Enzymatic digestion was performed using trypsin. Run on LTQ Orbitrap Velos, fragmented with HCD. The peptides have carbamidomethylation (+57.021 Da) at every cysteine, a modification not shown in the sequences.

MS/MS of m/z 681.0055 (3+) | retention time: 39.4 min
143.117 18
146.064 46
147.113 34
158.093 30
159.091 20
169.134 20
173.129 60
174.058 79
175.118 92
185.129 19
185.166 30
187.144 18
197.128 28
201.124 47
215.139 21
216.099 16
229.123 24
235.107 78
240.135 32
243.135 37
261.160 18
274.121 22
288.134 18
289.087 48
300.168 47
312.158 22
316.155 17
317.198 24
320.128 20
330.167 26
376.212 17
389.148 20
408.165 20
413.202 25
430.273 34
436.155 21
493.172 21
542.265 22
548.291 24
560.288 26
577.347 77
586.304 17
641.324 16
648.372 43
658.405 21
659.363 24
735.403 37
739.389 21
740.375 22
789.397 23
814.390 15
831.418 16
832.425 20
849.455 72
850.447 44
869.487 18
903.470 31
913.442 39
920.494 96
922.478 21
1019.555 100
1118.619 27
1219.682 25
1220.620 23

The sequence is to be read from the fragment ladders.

Given a precursor m/z of 681.0055 and a charge of 3+, the neutral mass equals 2039.995 Da.

For the y series, read from the C-terminus and start from water plus a proton (19.018):
y1 175.118: +156.100 = R
y3 317.198: +142.080 = tentatively A + A
y4 430.273: +113.075 = L/I
y5 577.347: +147.074 = F
y6 648.372: +71.025 = A
y7 735.403: +87.031 = S
y8 849.455: +114.052 = N
y9 920.494: +71.039 = A
y10 1019.555: +99.061 = V
y11 1118.619: +99.064 = V
y12 1219.682: +101.063 = T
Gap from the last y ion to MH+: 821.32 = a gap, not read here

In the b series, reading runs from the N-terminus and begins at a proton (1.007):
b1 174.058: +173.051 = M with the terminal +42.01
b2 289.087: +115.029 = D
b3 436.155: +147.068 = F
b4 493.172: +57.017 = G

From b 493.172, y 1219.682 and the neutral mass: 329.16 = a gap, not read here

The steps fix (ac)-MDFG<gap 329.16>TVVANSAFL<gap 142.080>R, where a mass stands for residues that they leave open. L is written for L/I.

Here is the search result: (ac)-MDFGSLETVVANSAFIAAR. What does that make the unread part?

329.16 Da is SLE, whose residues add up to 329.159.
142.080 Da is AA, whose residues add up to 142.074.
Peptide mass: 2039.999 Da (calculated).

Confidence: almost certain, 99%
Interpreted peaks:
  146.064 a_1
  158.093 y_1-NH3
  173.129 int(SL-CO)
  174.058 b_1
  175.118 y_1
  185.129 int(IA)
  201.124 int(SL)
  215.139 int(LE-CO)
  243.135 int(LE)
  261.160 int(FI)
  289.087 b_2
  300.168 y_3-NH3
  317.198 y_3
  330.167 int(SLE)
  408.165 a_3
  430.273 y_4
  436.155 b_3
  493.172 b_4
  577.347 y_5
  648.372 y_6
  735.403 y_7
  832.425 y_8-NH3
  849.455 y_8
  903.470 y_9-NH3
  920.494 y_9
  1019.555 y_10
  1118.619 y_11
  1219.682 y_12